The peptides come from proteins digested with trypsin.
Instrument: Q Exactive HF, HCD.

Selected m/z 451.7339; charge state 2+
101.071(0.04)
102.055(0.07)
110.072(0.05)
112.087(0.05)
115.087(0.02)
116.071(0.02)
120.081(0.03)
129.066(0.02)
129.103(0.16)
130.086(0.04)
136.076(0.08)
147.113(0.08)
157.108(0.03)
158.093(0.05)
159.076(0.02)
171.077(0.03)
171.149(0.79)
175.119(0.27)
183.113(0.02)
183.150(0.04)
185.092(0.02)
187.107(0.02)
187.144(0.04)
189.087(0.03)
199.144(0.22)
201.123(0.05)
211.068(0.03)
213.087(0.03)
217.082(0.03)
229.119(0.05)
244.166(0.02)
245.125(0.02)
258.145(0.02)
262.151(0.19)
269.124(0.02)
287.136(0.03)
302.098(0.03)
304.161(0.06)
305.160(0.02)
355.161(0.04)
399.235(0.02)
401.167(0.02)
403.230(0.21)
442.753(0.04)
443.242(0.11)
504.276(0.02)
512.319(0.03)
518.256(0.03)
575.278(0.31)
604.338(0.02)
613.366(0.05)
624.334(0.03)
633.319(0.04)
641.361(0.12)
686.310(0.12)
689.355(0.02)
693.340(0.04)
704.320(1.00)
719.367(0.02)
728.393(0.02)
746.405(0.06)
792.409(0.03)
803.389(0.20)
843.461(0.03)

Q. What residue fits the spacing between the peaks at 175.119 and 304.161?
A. The interval measures 129.042 and matches glutamate (E), residue mass 129.043.

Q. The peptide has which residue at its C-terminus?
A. R, that is, arginine.

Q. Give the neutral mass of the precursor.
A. The neutral mass is 901.453 Da, from (m/z − 1.00728) × 2.

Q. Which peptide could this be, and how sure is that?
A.
- VVEGDVER (confident, 99%)

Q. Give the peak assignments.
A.
102.055: immonium E
112.087: immonium R-NH3
157.108: y1-H2O
158.093: y1-NH3
171.149: a2
175.119: y1
199.144: b2
201.123: int. VE-CO
229.119: int. VE
287.136: y2-NH3
302.098: int. EGD
304.161: y2
401.167: int. VEGD
403.230: y3
518.256: y4
575.278: y5
686.310: y6-H2O
704.320: y6
803.389: y7

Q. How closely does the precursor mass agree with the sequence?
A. Calc. m/z 451.7325, error +3.0 ppm.